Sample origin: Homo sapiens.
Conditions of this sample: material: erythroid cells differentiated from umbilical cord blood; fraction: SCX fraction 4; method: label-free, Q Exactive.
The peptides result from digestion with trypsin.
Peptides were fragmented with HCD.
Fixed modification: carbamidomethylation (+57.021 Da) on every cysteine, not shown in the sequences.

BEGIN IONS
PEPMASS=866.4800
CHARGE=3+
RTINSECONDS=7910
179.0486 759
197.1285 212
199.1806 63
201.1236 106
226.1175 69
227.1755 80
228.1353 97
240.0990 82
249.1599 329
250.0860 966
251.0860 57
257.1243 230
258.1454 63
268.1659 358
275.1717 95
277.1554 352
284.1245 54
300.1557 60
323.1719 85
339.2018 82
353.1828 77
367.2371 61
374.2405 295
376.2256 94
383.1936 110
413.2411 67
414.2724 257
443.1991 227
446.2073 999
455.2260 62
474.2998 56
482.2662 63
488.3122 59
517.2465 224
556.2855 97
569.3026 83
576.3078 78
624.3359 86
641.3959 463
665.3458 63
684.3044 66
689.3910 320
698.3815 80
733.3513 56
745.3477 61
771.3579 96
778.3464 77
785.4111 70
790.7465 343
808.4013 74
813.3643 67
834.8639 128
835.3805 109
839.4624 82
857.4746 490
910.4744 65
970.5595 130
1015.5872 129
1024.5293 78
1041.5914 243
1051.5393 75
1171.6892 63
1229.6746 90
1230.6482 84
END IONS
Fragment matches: 275.17 y2 +QK, 374.24 y3 +V, 641.40 y6 +PAV, 857.47 y8 +SE, 970.56 y9 +L, 1041.59 y10 +A, 277.16 b2 +IY, 376.23 b3 +V, 576.31 b5 +AE, 689.39 b6 +L, 1171.69 b10, 258.15 y2-NH3, 839.46 y8-H2O, 249.16 a2, 268.17 int PAV, 300.16 int VAE, 367.24 int PAVV, 413.24 int VAEL
Peptide candidates:
- IYVAELIQQLQQQALSEPAVVQK at M+1 (confidence 30%)
- IYVAELIQQLQ[+0.9840]QQALSEPAVVQK (confidence 20%)
- IYVAELIQQLQQ[+0.9840]QALSEPAVVQK (confidence 15%)
- IYVAELIQQLQQQ[+0.9840]ALSEPAVVQK (confidence 10%)
Precursor neutral mass: 2596.418 Da (M+1 peak)